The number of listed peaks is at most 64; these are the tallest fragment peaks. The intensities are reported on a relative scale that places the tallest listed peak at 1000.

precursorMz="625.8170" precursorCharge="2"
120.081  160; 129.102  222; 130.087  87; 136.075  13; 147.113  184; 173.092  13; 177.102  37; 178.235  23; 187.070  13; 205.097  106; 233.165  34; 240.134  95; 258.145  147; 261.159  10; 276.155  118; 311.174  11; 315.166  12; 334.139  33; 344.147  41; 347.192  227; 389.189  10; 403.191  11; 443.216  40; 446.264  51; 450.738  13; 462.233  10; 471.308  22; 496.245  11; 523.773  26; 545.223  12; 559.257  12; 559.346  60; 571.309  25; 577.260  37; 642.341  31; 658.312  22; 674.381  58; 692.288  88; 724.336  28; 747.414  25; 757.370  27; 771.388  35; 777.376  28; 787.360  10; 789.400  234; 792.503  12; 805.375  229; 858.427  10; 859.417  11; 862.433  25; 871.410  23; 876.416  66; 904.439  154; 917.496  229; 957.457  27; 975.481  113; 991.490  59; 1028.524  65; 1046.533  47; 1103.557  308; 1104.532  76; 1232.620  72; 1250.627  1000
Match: FGEKDDLVAEK
ID confidence: 0.99
Elemental formula: C55H87N13O20
Calculated mass: 1249.6190 Da
Matched intensity: 85%
Cleavages seen: 10 of 10
Specificity: one end was not made by the enzyme
Interpreted peaks:
147.113  y1
276.155  y2
347.192  y3
446.264  y4
559.346  y5
789.400  y7
917.496  y8
1046.533  y9
523.773  y9(2+)
1103.557  y10
205.097  b2
334.139  b3
462.233  b4
577.260  b5
692.288  b6
805.375  b7
403.191  b7(2+)
904.439  b8
975.481  b9
1104.532  b10
129.102  y1-H2O
130.087  y1-NH3
258.145  y2-H2O
771.388  y7-H2O
450.738  y8-NH3(2+)
1028.524  y9-H2O
559.257  b5-H2O
787.360  b7-H2O
957.457  b9-H2O
177.102  a2
777.376  a7
1250.627  p
187.070  int. GE
315.166  int. GEK
344.147  int. DDL
443.216  int. DDLV
120.081  immonium F

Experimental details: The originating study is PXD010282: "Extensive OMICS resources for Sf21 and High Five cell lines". Species in the dataset: Spodoptera frugiperda and Trichoplusia ni. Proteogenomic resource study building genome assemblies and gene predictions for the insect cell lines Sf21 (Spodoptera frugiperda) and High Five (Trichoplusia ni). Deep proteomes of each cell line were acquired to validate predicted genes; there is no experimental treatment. The sample: strain: High Five; material: cells; extract: tryptic peptides, high pH reversed-phase prefractionated; method: MaxQuant Andromeda peak list, HCD FTMS. enzyme=trypsin. The software merged each recognised isotope cluster into one peak at charge 1.